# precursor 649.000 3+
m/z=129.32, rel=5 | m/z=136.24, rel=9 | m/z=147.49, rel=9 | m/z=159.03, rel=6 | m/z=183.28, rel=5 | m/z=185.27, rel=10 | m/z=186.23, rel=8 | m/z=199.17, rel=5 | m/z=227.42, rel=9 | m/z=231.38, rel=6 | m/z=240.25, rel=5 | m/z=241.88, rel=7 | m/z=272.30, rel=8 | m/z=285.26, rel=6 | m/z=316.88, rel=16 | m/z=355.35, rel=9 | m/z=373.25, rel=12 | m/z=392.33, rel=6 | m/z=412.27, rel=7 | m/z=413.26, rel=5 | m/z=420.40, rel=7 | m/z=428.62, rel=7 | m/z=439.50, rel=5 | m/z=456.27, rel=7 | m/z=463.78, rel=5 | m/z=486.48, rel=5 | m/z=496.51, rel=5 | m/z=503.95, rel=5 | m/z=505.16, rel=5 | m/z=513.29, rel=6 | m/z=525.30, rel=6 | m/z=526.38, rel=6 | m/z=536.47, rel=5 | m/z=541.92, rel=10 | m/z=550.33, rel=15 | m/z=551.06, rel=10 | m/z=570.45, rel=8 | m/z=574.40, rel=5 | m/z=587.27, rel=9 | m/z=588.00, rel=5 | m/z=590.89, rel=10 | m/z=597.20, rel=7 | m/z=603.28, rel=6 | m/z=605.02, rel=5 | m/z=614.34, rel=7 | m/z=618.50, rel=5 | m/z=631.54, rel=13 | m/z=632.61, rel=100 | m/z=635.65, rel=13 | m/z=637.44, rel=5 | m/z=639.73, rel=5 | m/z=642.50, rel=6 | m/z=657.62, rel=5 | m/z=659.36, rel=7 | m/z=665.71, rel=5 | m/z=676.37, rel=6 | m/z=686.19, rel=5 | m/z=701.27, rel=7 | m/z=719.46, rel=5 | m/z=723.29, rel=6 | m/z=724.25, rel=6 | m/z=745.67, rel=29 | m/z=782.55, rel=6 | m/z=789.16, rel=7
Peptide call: ANVK[+43.0058]GYLGPEQLPDC[+57.0215]LK (prob. 90%)
Formula: C85H137N23O27S; Monoisotopic mass: 1943.9775 Da; Intensity explained: 36%; Cleavages seen: 6 of 16; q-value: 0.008; Taxon: Mus musculus; Precursor neutral mass: 1943.978 Da; Stretches of unproven order: A1-V3, K4-Y6, L7-G8, P9-L12, P13-D14, C15-L16
Peak annotations: imm. Y at 136.24, y1 at 147.49, b3 at 285.26, y5^2+ at 316.88, y3 at 420.40, y9^2+ at 550.33, y5 at 632.61, y11^2+ at 635.65, y6 or y13^2+ at 745.67

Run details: Biological source: Mus musculus. The sample: material: retina; genotype: RhoP23H/WT heterozygous; health: retinitis pigmentosa model (autosomal dominant). The peptides result from digestion with trypsin. Fragmentation was carried out by HCD, with Orbitrap Fusion Lumos as the instrument. Fragment m/z values are accurate only to about 0.5.